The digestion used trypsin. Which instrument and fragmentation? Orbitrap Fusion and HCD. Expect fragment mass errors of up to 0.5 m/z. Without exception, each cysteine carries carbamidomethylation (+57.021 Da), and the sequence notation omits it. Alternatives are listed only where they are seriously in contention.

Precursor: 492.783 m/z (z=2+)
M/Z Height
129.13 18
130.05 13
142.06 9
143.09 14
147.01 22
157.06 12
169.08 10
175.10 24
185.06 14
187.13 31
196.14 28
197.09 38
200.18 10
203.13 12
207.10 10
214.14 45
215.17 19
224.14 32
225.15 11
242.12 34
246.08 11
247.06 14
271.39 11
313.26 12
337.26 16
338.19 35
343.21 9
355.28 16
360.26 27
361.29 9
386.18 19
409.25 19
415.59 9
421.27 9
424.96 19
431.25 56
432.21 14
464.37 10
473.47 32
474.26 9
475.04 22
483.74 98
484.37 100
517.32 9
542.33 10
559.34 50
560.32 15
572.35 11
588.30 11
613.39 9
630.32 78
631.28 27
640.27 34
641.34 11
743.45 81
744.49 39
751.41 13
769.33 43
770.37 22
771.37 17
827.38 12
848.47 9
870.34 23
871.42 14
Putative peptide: QLLAQAGQR
Assignment confidence: 0.99
Calculated monoisotopic mass: 983.5512 Da | Explained intensity: 48% | Cleavages seen: 6 of 8 | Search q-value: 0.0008 | Precursor neutral mass: 983.551 Da
Annotated peaks:
* 175.10 = y1
* 214.14 = a2
* 224.14 = b2-18
* 242.12 = b2
* 337.26 = b3-18
* 338.19 = b3-17
* 343.21 = y3-17
* 355.28 = b3
* 360.26 = y3
* 361.29 = y3 isotope
* 409.25 = b4-17
* 431.25 = y4
* 432.21 = y4 isotope
* 483.74 = precursor-18^2
* 542.33 = y5-17
* 559.34 = y5
* 560.32 = y5 isotope
* 630.32 = y6
* 631.28 = y6 isotope
* 743.45 = y7
* 744.49 = y7 isotope